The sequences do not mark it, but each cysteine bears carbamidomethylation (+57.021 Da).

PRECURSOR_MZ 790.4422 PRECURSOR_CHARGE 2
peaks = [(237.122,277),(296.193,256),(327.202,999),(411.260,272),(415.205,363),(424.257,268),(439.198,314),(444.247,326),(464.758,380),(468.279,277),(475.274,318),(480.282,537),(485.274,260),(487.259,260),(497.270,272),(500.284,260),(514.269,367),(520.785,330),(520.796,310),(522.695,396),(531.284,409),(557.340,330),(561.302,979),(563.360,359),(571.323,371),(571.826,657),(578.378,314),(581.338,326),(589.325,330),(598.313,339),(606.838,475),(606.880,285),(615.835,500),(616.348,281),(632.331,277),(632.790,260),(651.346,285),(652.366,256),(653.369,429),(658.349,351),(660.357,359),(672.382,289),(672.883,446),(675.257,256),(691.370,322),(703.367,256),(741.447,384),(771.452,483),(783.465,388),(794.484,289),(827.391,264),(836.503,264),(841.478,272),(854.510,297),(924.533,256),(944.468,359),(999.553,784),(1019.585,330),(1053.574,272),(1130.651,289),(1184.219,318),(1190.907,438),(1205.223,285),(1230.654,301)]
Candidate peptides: {"NVIFSPLSISTALAF": 0.65, "another sequence or form": 0.35}
What each peak is: 237.12 y2, 327.20 b3, 561.30 b5, 658.35 b6, 771.45 b7, 1019.59 y10, 1230.65 b12

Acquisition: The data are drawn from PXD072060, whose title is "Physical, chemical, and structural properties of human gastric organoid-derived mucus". Species listed for the study: Homo sapiens and Sus scrofa domesticus. The study tests whether human gastric organoids grown as monolayers at the air-liquid interface produce mucus (bioengineered gastric mucus) resembling native gastric mucus. Proteomics compares bioengineered mucus with native gastric mucus samples and a porcine gastric mucus/mucin sample. Enzyme: trypsin. Spectra were acquired on Bruker Daltonics timsTOF series.